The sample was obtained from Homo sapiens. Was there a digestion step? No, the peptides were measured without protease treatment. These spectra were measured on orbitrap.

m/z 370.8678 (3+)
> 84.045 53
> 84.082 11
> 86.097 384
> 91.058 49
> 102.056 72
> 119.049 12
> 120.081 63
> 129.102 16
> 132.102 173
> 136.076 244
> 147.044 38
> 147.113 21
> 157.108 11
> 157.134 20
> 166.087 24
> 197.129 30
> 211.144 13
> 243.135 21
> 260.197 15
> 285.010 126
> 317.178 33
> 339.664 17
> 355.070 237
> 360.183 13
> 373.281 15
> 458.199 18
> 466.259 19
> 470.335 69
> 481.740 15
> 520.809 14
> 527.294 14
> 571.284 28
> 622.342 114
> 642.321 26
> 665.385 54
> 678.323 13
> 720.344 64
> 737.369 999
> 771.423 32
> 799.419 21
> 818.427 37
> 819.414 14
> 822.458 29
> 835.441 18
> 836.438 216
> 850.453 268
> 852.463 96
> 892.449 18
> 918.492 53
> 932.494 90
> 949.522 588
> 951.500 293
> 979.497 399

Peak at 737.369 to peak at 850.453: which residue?
The gap comes to 113.084. The residue that fits is leucine or isoleucine (L/I), residue mass 113.084.

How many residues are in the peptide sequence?
Peptide length = 9 residues.

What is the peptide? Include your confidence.
RPRPDDLEI (firm, 99%)

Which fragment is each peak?
immonium E-H2O (84.05); immonium L/I (86.10); immonium E (102.06); y1 (132.10); y2-H2O (243.14); b6-H2O²⁺ (360.18); b8-NH3²⁺ (481.74); b5 (622.34); b6-NH3 (720.34); b6 (737.37); a7 (822.46); b7 (850.45); a8 (951.50); b8 (979.50)
Probably mixed in: ALRADDPLLK/3 at m/z 371.22, with y1 (147.11); y2 (260.20); y3 (373.28); y4 (470.34); b5 (527.29); b6 (642.32); y7 (771.42); b8 (852.46)